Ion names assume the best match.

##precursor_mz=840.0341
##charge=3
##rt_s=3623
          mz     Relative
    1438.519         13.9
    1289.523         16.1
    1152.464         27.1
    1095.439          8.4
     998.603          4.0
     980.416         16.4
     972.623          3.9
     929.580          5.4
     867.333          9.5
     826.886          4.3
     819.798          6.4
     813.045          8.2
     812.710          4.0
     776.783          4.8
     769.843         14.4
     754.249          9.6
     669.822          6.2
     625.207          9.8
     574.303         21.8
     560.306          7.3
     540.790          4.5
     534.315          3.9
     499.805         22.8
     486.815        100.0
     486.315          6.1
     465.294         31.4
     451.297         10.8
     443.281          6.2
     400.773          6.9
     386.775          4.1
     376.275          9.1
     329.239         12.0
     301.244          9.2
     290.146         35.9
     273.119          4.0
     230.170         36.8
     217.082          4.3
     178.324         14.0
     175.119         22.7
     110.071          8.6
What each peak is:
mz,ion
230.170,intact tag
290.146,y2
465.294,b4++
1152.464,y10
175.119,y1
980.416,y8
1289.523,y11
769.843,b9++
1438.519,y12
329.239,b1
625.207,y5
754.249,y6
867.333,y7
301.244,a1
110.071,immonium H
1095.439,y9
400.773,b3++
443.281,b2
929.580,b4
540.790,b5++
273.119,y2-NH3
Sequence: [+229.1629]-VNK[+229.1629]EC[+47.9847]C[+45.9877]HGDLLEC[+45.9877]ADDR (confidence 0.90)
Calculated mass: 2517.0832 Da | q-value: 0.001 | Source protein: Albumin (Alb, P07724) | Protein positions: 265-281 | Observed mass: 2517.080 Da | Stretches of unproven order: C13-D15

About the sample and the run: Biological source: Mus musculus. The sample: strain: C57BL/6J; material: quadriceps muscle; extract: TiO2 phosphopeptide enrichment (acetyl-lysine flow-through); sex: female; mixed groups: young, aged, aged + Corylin, pooled reference. The digest was prepared with trypsin. Measurements were performed with Orbitrap Fusion Lumos as the instrument.